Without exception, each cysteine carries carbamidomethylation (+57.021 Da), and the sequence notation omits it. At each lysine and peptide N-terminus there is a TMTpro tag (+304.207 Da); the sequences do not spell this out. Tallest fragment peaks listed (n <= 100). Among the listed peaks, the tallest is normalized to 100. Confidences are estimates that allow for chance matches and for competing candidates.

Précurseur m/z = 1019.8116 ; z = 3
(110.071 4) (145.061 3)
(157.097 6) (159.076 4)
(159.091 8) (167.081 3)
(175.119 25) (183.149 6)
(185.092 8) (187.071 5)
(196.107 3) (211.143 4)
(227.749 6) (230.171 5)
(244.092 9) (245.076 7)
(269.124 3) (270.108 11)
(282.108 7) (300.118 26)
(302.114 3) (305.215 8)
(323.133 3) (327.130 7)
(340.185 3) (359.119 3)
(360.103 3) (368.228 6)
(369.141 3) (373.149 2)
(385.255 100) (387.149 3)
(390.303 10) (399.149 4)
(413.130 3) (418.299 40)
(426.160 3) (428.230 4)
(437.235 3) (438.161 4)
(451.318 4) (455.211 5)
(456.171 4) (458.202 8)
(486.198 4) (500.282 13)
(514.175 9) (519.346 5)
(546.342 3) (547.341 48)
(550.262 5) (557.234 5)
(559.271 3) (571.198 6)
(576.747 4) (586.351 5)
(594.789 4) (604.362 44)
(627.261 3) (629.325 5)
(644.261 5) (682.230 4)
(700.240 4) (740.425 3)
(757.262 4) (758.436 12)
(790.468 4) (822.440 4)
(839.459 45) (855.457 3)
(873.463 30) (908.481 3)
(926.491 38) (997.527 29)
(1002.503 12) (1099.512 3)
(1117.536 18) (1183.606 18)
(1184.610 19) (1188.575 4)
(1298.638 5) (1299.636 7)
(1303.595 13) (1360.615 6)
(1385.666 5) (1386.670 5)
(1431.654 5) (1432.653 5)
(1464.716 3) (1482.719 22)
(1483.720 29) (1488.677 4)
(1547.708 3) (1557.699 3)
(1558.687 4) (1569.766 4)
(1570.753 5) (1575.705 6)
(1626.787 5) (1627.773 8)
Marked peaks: 175.12 is y1 +R | 385.26 is y3 +PL | 500.28 is y4 +D | 629.33 is y5 +E | 839.46 is y7 +PL | 926.49 is y8 +S | 997.53 is y9 +A | 1183.61 is y10 +W | 1298.64 is y11 +D | 1385.67 is y12 +S | 1482.72 is y13 +P | 1569.77 is y14 +S | 1626.79 is y15 +G | 418.30 is b1 +L | 547.34 is b2 +E | 604.36 is b3 +G | 758.44 is b5 +PG | 873.46 is b6 +D | 1002.50 is b7 +E | 1117.54 is b8 +D | 1188.58 is b9 +A | 1303.60 is b10 +D | 1360.62 is b11 +G | 1431.65 is b12 +A | 1488.68 is b13 +G | 1575.71 is b14 +S | 368.23 is y3-NH3 | 822.44 is y7-NH3 | 908.48 is y8-H2O | 1464.72 is y13-H2O | 586.35 is b3-H2O | 740.43 is b5-H2O | 855.46 is b6-H2O | 1099.51 is b8-H2O | 1557.70 is b14-H2O | 390.30 is a1 | 519.35 is a2 | 1547.71 is a14 | 145.06 is GS internal | 157.10 is SP-CO internal | 159.08 is AS internal | 167.08 is SP-H2O internal | 183.15 is PL-CO internal | 185.09 is SP internal | 187.07 is EG internal | 211.14 is PL internal | 244.09 is ADG internal | 245.08 is DE internal | 270.11 is PGD internal | 282.11 is PSD-H2O internal | 300.12 is PSD internal | 302.11 is DW internal | 327.13 is GPGD internal | 340.19 is PLE internal | 359.12 is DADG internal | 360.10 is DED internal | 373.15 is DWA internal | 387.15 is SPSD internal | 399.15 is PGDE internal | 455.21 is PLED internal | 486.20 is PSDW internal | 514.18 is PGDED internal | 557.23 is PSDWA internal | 159.09 is immonium W | 305.22 is cleaved tag | 1184.61 is y10 13C | 1299.64 is y11 13C | 1386.67 is y12 13C | 1432.65 is b12 13C | 1483.72 is y13 13C
Putative peptide: LEGPGDEDADGAGSPSDWASPLEDPLR
How sure: 0.99
PTMs: only the fixed ones
Precursor mass error: -1.4 ppm
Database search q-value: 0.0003
Source protein: TBC1 domain family member 12 (TBC1D12, O60347)
Residues: 174-200
Organism: Homo sapiens
Precursor neutral mass: 3056.413 Da
Residues the ladder does not order: P4-G5, P21-L22, P25-L26

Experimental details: The sample is from Homo sapiens. The sample: material: cells. Protease used: trypsin. Precursor fragmentation: HCD.